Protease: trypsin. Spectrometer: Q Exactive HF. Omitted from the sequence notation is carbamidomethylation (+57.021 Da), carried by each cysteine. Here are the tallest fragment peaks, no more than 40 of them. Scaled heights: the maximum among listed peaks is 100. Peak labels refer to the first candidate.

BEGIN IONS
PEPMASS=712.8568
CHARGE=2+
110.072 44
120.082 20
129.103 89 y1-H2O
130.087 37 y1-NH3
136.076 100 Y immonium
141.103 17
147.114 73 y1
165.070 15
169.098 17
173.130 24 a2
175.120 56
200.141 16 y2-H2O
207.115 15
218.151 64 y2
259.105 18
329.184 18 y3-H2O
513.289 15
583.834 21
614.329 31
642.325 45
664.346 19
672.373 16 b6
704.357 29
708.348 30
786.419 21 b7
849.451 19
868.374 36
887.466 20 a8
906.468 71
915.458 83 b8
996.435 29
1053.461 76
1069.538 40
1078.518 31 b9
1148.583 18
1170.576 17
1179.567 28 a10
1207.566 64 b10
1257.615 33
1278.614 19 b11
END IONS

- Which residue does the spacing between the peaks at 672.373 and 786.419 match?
  The residue mass of asparagine (N) is 114.043, which matches the gap of 114.046.

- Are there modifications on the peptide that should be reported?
  None to report.

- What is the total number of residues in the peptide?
  12 residues long.

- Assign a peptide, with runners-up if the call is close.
  SIRDSLNEYEAK
Match probability: 99%
Other possibilities: none close

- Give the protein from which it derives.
  Laminin subunit alpha-3 (LAMA3, Q16787), residues 2023 to 2034.

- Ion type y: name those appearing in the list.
  y1 and y2.

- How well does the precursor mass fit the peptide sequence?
  Compared with the calculated m/z (712.8544), the error amounts to +3.3 ppm.

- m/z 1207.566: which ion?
  The ion at m/z 1207.566 is b10, corresponding to the first 10 residues (SIRDSLNEYE), charge 1+.